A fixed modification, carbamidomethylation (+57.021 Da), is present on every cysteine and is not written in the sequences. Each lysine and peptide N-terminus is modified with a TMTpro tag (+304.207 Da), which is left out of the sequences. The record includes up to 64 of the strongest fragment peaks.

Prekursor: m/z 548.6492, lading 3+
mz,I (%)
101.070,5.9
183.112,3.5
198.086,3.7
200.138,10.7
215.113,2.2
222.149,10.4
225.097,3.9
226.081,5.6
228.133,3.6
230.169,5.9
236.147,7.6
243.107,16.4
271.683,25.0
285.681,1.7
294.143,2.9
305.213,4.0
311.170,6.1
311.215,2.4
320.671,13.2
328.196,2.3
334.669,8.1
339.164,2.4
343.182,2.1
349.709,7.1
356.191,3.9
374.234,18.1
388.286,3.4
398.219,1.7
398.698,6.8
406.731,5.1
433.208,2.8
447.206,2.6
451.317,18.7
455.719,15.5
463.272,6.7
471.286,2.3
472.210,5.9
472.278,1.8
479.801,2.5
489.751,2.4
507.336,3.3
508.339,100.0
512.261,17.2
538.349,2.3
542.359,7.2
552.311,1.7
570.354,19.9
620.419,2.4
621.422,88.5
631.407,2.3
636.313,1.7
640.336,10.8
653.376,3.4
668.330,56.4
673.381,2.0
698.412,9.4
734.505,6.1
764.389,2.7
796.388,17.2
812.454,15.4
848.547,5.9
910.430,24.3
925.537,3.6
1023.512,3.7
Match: S(+79.97)PVQNILGK 0.99
Modifications: phosphorylation on S1
Elemental formula: C58[13C]14H125N14[15N]4O22P
Monoisotopic mass: 1642.9305 Da
Share of listed intensity explained: 66%
Backbone bonds with an ion: 7 of 8
Measured neutral mass: 1642.926 Da
Residues whose order the peaks leave open: P2-V3
Interpreted peaks:
ion	m/z
immonium Q	101.070
VQ-CO internal	200.138
QN-CO internal	215.113
VQ internal	228.133
QN internal	243.107
tag ion	305.213
y3++	311.215
QNI internal	356.191
y1	451.317
b2-H3PO4	471.286
b1	472.210
y2	508.339
PVQNI internal	552.311
b3-H3PO4	570.354
y3	621.422
a3	640.336
b3	668.330
b4-H3PO4	698.412
y4	734.505
b4	796.388
b5-H3PO4	812.454
y5	848.547
b5	910.430
b6-H3PO4	925.537
b6	1023.512

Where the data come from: The sample: fraction: 6. Peptides were generated by digestion with trypsin. Fragmentation technique: HCD.